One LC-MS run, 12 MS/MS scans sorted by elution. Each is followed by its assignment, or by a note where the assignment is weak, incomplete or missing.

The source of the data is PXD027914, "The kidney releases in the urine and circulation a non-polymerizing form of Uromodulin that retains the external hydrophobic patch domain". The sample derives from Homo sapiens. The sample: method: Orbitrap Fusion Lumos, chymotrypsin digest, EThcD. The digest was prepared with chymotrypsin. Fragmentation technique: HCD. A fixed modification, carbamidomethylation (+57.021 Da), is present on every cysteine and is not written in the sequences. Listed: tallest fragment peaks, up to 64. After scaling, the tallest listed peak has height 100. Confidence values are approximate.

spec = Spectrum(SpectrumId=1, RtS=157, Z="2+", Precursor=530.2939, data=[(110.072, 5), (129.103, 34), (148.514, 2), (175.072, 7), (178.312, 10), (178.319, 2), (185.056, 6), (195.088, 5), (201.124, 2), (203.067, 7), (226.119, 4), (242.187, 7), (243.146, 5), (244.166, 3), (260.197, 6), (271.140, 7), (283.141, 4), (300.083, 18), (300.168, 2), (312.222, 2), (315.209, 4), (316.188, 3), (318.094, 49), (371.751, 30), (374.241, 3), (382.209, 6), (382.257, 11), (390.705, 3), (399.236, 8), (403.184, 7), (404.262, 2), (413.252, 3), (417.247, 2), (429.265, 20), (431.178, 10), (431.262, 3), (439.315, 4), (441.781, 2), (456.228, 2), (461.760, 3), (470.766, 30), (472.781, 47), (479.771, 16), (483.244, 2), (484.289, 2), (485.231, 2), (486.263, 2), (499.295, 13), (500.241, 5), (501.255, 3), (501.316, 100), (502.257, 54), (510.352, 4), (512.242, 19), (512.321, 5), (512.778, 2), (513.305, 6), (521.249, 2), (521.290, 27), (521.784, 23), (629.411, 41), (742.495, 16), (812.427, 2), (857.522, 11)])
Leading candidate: DSDLKPRKT
Posterior probability: 99%
Other candidates: none in contention
Explained intensity: 65%
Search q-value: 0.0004
Protein: Retinoid-inducible serine carboxypeptidase (SCPEP1, Q9HB40)
Taxon: Homo sapiens
Precursor neutral mass: 1058.573 Da
Order not shown by the fragments: none
Annotation:
a2 175.072
b2-H2O 185.056
b2 203.067
int LK 242.187
b3-H2O 300.083
y5++ 315.209
b3 318.094
y6++ 371.751
int KPR 382.257
a4 403.184
y3 404.262
y7++ 429.265
b4 431.178
b8-H2O++ 461.760
b8++ 470.766
y8++ 472.781
y4-NH3 484.289
y4 501.316
int KPRK 510.352
parent-H2O++ 521.290
parent-NH3++ 521.784
y5 629.411
y6 742.495
b7 812.427
y7 857.522

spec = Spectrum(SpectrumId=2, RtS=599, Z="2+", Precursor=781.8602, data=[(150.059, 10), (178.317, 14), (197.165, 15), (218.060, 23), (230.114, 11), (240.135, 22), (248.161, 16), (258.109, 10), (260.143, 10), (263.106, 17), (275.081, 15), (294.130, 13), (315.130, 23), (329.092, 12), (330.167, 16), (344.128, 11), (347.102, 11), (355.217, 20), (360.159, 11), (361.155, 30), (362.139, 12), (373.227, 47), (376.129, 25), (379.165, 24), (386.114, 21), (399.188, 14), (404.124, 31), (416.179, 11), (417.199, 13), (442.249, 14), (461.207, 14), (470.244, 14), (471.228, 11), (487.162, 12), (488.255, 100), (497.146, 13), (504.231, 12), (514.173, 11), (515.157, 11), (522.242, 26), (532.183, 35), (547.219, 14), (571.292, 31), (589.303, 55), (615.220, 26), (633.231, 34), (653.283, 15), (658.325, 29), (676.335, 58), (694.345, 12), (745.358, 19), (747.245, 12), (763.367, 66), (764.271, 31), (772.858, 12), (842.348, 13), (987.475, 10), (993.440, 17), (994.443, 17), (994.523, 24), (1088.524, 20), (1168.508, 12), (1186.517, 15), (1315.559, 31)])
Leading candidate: SCQVTHEGSTVEKT
Posterior probability: 90%
Other candidates: none in contention
Explained intensity: 14%
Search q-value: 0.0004
Precursor neutral mass: 1561.706 Da
Order not shown by the fragments: S1-C2, H6-E7, G8-V11, K13-T14
Annotation:
y2 248.161
b3 376.129
y8-NH3++ 417.199
y12++ 658.325
parent-H2O++ 772.858
b7 842.348
y9 987.475
y10 1088.524
b11-H2O 1168.508
b11 1186.517
b12 1315.559

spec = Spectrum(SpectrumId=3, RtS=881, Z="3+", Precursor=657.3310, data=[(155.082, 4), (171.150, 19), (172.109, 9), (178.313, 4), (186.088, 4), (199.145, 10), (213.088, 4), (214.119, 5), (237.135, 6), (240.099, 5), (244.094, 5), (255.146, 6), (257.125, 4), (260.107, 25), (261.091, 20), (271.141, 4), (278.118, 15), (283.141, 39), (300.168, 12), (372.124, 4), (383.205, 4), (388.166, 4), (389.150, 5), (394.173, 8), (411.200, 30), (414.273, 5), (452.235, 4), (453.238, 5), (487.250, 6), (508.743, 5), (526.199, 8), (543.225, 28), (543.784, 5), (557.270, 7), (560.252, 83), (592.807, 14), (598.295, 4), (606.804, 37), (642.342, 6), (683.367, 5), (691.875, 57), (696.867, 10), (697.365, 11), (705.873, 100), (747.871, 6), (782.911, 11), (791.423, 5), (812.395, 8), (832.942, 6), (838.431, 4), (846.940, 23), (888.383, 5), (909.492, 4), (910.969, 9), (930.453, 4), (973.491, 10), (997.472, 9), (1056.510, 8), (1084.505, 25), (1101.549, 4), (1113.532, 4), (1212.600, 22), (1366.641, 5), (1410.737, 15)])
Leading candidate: VVKSGQSEDRQPVPGQQM
Posterior probability: 90%
Other candidates: none in contention
Explained intensity: 58%
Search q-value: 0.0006
Protein: Complement C3 (C3, P01024)
Taxon: Homo sapiens
Precursor neutral mass: 1968.971 Da
Order not shown by the fragments: K3-S4, G5-D9, Q11-V13, P14-G15
Annotation:
int PG 155.082
a2 171.150
int GQ 186.088
b2 199.145
int QQ 257.125
y2-H2O 260.107
y2-NH3 261.091
y2 278.118
int PGQ 283.141
y3-H2O 388.166
y3-NH3 389.150
int PGQQ 411.200
b4 414.273
y5-NH3 543.225
b10++ 543.784
y5 560.252
b13-H2O++ 696.867
b13-NH3++ 697.365
b13++ 705.873
b15++ 782.911
b16-NH3++ 838.431
b16++ 846.940
b17++ 910.969
b9 930.453
b13 1410.737

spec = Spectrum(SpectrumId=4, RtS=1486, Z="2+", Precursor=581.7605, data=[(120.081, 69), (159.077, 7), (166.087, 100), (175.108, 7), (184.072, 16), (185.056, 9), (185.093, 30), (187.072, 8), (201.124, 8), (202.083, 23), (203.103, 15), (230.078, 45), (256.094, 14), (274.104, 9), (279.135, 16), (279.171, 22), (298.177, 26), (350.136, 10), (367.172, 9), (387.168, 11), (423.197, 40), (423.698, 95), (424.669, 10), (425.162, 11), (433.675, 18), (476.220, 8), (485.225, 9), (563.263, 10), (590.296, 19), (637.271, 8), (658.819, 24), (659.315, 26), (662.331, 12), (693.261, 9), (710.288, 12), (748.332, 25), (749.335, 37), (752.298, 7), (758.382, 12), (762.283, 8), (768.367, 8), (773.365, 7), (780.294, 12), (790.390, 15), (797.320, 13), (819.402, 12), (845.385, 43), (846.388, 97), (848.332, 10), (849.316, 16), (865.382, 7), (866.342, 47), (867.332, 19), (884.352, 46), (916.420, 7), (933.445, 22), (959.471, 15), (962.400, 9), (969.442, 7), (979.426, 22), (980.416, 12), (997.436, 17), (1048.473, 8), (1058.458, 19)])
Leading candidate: NN[+0.9840]NTQHSSLF
Posterior probability: 95%
Other candidates: none in contention
Explained intensity: 43%
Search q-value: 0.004
Protein: Kininogen-1 (KNG1, P01042)
Taxon: Homo sapiens
Precursor neutral mass: 1161.506 Da
Order not shown by the fragments: T4-Q5
Annotation:
F immonium 120.081
y1 166.087
int SL 201.124
a2 202.083
b2 230.078
y2 279.171
int TQH 367.172
b8-H2O++ 433.675
y5 590.296
b6-NH3 693.261
b6 710.288
b7-NH3 780.294
b7 797.320
y7 819.402
b8-H2O 866.342
b8-NH3 867.332
b8 884.352
y8-NH3 916.420
y8 933.445
a9 969.442
b9-H2O 979.426
b9-NH3 980.416
b9 997.436
y9 1048.473

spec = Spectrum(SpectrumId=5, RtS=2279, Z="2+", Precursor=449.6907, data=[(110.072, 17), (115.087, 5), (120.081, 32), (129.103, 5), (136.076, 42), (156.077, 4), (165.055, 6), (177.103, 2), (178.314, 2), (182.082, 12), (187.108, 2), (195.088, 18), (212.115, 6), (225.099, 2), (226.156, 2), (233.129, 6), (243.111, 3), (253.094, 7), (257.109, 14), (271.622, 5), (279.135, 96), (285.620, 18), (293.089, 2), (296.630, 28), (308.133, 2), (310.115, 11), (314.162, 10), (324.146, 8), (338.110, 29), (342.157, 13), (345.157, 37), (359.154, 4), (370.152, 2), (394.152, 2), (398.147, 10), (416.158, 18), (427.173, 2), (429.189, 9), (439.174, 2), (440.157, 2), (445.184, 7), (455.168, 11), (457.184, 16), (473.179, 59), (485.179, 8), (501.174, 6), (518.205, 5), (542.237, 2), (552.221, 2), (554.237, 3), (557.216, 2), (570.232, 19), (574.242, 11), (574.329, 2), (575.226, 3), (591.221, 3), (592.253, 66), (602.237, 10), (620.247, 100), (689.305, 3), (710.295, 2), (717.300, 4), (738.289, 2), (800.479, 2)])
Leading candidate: YDHGFPY
Posterior probability: 95%
Other candidates: none in contention
Explained intensity: 66%
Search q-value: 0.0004
Protein: Phosphatidylcholine-sterol acyltransferase (LCAT, P04180)
Taxon: Homo sapiens
Precursor neutral mass: 897.367 Da
Order not shown by the fragments: Y1-H3
Annotation:
H immonium 110.072
F immonium 120.081
Y immonium 136.076
y1 182.082
int HG 195.088
int DH-CO 225.099
int DH 253.094
y2 279.135
int DHG 310.115
int HGF 342.157
b6++ 359.154
b3-H2O 398.147
b3 416.158
a4 445.184
b4-H2O 455.168
int DHGF 457.184
b4 473.179
a5 592.253
b5-H2O 602.237
b5 620.247
a6 689.305
b6 717.300

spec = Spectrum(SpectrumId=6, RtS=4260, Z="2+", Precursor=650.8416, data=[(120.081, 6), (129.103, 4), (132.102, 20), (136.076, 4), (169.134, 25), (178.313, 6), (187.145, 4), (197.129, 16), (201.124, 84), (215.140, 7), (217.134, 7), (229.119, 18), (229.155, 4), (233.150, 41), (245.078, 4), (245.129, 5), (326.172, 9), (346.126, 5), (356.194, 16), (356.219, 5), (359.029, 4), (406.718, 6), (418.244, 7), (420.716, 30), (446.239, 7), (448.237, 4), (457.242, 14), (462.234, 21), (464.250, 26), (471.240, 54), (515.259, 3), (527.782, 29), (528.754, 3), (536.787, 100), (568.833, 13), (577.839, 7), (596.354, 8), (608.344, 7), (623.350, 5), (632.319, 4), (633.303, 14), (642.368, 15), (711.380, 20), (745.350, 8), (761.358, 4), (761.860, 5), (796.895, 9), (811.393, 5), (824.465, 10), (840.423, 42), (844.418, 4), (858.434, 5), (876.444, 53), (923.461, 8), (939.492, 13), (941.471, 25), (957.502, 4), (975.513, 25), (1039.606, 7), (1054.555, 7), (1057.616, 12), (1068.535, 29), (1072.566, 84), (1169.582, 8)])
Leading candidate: DLPVGRSVDETL
Posterior probability: 99%
Other candidates: none in contention
Explained intensity: 60%
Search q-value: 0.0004
Precursor neutral mass: 1299.669 Da
Order not shown by the fragments: D1-L2, G5-V8
Annotation:
y1 132.102
int PV-CO 169.134
int PV 197.129
a2 201.124
y2-H2O 215.140
b2 229.119
y2 233.150
int DE 245.078
b3 326.172
int DET 346.126
b5-H2O 464.250
y10-H2O++ 527.782
y10++ 536.787
int PVGRSV 596.354
b8 824.465
y8-H2O 858.434
y8 876.444
b9 939.492
y9-H2O 957.502
y9 975.513
y10-H2O 1054.555
b10 1068.535
y10 1072.566
b11 1169.582

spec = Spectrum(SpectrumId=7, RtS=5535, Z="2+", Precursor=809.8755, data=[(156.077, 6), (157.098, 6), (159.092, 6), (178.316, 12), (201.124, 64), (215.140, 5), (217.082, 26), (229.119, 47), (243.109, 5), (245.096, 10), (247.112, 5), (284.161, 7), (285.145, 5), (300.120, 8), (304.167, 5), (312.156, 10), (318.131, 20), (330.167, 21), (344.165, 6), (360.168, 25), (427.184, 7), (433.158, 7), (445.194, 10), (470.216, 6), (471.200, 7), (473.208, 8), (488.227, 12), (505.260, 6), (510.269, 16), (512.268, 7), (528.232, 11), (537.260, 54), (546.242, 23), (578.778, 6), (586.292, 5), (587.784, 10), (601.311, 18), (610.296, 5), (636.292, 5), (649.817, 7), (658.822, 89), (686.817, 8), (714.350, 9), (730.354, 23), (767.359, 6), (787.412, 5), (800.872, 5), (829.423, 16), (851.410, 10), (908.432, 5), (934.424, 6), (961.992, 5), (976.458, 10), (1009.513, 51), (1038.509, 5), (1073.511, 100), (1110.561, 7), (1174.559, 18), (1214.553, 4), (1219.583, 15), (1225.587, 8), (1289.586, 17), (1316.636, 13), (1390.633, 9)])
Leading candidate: N[+0.9840]LTDTPM[+15.9949]VEIQHGF
Posterior probability: 98%
Other candidates: none in contention
Explained intensity: 74%
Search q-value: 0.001
Protein: Thyroxine-binding globulin (SERPINA7, P05543)
Taxon: Homo sapiens
Precursor neutral mass: 1617.736 Da
Order not shown by the fragments: N1-L2, H12-F14
Annotation:
a2 201.124
int LT 215.140
int TD 217.082
b2 229.119
int PM[+15.9949] 245.096
int M[+15.9949]V 247.112
int TDT-H2O 300.120
b3-H2O 312.156
int TDT 318.131
b3 330.167
int PM[+15.9949]V 344.165
y3 360.168
b4-H2O 427.184
b4 445.194
y4-H2O 470.216
y4-NH3 471.200
int PM[+15.9949]VE 473.208
y4 488.227
y9-CH4SO++ 505.260
b5-H2O 528.232
y9++ 537.260
b5 546.242
y10-H2O++ 578.778
int PM[+15.9949]VEI 586.292
y10++ 587.784
y5 601.311
y11-H2O++ 636.292
y12-H2O++ 686.817
int PM[+15.9949]VEIQ 714.350
y6 730.354
parent-H2O++ 800.872
y7 829.423
y8 976.458
y9-CH4SO 1009.513
y9 1073.511
y10-CH4SO 1110.561
y10 1174.559
y11-CH4SO 1225.587
y11 1289.586
y12 1390.633

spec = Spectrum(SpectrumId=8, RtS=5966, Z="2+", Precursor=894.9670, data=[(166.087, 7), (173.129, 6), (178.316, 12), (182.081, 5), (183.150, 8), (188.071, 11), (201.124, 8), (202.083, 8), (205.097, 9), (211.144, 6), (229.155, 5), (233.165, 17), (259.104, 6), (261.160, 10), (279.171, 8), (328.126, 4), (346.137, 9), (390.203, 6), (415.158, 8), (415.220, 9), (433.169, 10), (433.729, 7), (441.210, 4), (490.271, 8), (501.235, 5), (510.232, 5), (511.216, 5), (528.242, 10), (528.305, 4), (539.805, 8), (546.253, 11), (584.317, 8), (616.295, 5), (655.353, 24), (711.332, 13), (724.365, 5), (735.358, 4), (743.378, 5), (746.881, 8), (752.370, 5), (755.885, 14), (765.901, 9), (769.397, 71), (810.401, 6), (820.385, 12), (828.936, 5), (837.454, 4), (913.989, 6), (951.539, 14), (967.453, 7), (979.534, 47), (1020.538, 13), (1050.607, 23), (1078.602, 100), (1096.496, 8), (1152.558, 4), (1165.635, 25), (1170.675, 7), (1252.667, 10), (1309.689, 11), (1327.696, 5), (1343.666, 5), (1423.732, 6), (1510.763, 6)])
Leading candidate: GREQLANPIVSSGNSLF
Posterior probability: 99%
Other candidates: none in contention
Explained intensity: 68%
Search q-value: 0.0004
Protein: Cubilin (CUBN, O60494)
Taxon: Homo sapiens
Precursor neutral mass: 1787.919 Da
Order not shown by the fragments: G1-L5
Annotation:
y1 166.087
int SL-CO 173.129
int PI-CO 183.150
int SL 201.124
int NS 202.083
int PI 211.144
int SGN 259.104
y2-H2O 261.160
y2 279.171
int SSGN 346.137
b8++ 433.729
b9++ 490.271
b10++ 539.805
b5 584.317
b6 655.353
y7 711.332
b15-H2O++ 746.881
b7-NH3 752.370
b15++ 755.885
b7 769.397
y8 810.401
a9 951.539
b9 979.534
y10 1020.538
a10 1050.607
b10 1078.602
b11 1165.635
b12 1252.667
b13 1309.689
b14 1423.732
b15 1510.763

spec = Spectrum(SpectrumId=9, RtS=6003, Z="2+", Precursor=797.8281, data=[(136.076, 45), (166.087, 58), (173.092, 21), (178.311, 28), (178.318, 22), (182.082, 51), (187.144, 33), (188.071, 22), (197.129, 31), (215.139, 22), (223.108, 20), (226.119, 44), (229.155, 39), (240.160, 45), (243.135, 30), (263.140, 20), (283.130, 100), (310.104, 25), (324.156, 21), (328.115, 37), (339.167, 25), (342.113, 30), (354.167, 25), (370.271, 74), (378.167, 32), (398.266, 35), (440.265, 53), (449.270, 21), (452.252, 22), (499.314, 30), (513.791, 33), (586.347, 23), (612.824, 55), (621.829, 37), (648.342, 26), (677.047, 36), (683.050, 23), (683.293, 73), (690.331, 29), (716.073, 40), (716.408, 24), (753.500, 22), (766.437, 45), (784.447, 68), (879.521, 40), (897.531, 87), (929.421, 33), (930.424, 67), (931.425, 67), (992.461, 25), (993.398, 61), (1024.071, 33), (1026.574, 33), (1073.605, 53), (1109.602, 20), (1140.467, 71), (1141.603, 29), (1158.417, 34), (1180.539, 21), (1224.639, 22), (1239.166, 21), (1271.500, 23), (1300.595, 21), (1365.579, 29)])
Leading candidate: NDPQFGTSCEITGF with a sodium ion in place of a proton (+21.982 Da) (unlocalised)
Posterior probability: 40%
Other candidates: none in contention
Precursor neutral mass: 1593.642 Da
Annotation:
y1 166.087
y2 223.108
b3-NH3 310.104
y3 324.156
y9 993.398
y10 1140.467
b10 1158.417
b11 1271.500
y12 1365.579

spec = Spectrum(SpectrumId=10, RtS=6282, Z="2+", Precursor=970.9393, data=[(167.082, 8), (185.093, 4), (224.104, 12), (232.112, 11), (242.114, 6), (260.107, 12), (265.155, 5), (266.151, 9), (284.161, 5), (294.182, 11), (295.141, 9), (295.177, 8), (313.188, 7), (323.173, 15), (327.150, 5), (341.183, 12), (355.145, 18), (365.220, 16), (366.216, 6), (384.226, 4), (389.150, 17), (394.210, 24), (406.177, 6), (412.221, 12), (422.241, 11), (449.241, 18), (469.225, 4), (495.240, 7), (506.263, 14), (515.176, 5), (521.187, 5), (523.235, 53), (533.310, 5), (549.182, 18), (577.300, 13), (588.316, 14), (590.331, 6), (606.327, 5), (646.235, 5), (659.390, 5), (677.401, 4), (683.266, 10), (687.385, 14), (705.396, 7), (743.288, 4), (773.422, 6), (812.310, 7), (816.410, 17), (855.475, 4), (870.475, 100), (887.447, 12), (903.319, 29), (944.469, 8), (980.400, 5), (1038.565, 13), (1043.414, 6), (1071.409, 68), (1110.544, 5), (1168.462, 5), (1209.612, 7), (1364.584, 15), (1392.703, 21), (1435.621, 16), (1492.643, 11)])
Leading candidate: CVECPPCPAPPVAGPSVF
Posterior probability: 99%
Other candidates: none in contention
Explained intensity: 71%
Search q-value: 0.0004
Protein: Immunoglobulin heavy constant gamma 2 (IGHG2, P01859)
Taxon: Homo sapiens
Precursor neutral mass: 1939.864 Da
Order not shown by the fragments: C1-V2, P8-A9, P11-V12, P15-S16, V17-F18
Annotation:
int PS-H2O 167.082
int PS 185.093
int GPS-H2O 224.104
a2 232.112
int GPS 242.114
b2 260.107
y2 265.155
int PAP 266.151
int PSV 284.161
int PPV 294.182
int GPSV 341.183
int CPP 355.145
int APPV 365.220
b3 389.150
int PPVAG 422.241
y4 449.241
y5 506.263
int CPPC 515.176
a4 521.187
int PPCPA 523.235
int PAPPVA 533.310
b4 549.182
y6 577.300
b5 646.235
b6 743.288
y8 773.422
y9 870.475
b7 903.319
y11 1038.565
a9 1043.414
b9 1071.409
b10 1168.462
b12 1364.584
y14 1392.703
b13 1435.621
b14 1492.643

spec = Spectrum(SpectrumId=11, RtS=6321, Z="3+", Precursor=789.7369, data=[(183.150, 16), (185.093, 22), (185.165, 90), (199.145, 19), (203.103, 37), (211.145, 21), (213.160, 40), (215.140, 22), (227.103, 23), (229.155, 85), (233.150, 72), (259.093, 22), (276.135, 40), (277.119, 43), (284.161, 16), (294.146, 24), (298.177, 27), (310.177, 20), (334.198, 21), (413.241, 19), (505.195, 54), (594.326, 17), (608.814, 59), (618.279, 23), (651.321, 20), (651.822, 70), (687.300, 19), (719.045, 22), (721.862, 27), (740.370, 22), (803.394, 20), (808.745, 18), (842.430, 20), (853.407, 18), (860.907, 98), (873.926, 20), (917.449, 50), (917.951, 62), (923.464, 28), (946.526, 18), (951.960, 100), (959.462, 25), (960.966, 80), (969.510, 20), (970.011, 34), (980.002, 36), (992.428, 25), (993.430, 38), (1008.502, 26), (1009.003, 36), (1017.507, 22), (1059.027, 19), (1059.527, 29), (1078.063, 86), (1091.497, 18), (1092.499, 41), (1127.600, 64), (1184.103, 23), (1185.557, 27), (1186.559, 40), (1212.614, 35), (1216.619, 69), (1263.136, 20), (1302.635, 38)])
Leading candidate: PDPVLVGRLHSDIDSGDGNIKY
Posterior probability: 90%
Other candidates: none in contention
Explained intensity: 13%
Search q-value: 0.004
Protein: Cadherin-11 (CDH11, P55287)
Taxon: Homo sapiens
Precursor neutral mass: 2366.189 Da
Order not shown by the fragments: P1-D2, P3-V4, G7-D14, S15-D17, G18-I20, K21-Y22
Annotation:
a2 185.093
y2 310.177
y5 594.326
y20+++ 719.045
y8 853.407
y16++ 873.926
y17++ 923.464
y18++ 980.002
y20++ 1078.063
parent++ 1184.103

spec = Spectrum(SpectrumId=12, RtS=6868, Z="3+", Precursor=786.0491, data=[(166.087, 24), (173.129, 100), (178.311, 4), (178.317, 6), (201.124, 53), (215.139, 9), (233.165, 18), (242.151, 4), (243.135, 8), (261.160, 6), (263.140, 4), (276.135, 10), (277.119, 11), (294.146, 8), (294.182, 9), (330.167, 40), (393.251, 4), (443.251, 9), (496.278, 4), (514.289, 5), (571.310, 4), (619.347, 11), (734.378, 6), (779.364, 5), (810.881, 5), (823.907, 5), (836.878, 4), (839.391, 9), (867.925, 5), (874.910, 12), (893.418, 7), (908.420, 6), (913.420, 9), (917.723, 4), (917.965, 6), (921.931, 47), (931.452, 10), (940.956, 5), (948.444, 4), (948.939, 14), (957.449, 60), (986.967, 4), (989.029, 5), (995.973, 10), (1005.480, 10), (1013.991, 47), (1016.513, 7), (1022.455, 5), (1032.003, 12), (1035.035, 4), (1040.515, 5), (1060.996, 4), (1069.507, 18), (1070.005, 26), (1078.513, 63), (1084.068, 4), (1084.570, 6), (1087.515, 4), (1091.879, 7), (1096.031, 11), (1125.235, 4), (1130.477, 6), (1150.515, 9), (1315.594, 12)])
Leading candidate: SLELAGLDEIGKRYGEDSEQF
Posterior probability: 90%
Other candidates: none in contention
Explained intensity: 76%
Precursor neutral mass: 2355.125 Da
Order not shown by the fragments: S1-L2, E9-I10, G11-K12, R13-E19
Annotation:
y1 166.087
a2 173.129
b2 201.124
int LE-CO 215.139
int LAG 242.151
int LE 243.135
y2-H2O 276.135
y2-NH3 277.119
y2 294.146
b3 330.167
b4 443.251
b5-H2O 496.278
b5 514.289
b6 571.310
y13++ 779.364
y14++ 836.878
y15++ 893.418
y16-NH3++ 913.420
y16++ 921.931
y17-H2O++ 948.444
y17-NH3++ 948.939
y17++ 957.449
y18-NH3++ 1005.480
y18++ 1013.991
b19++ 1032.003
y19-H2O++ 1069.507
y19-NH3++ 1070.005
y19++ 1078.513
b20-NH3++ 1087.515
b20++ 1096.031
y9 1130.477
y11 1315.594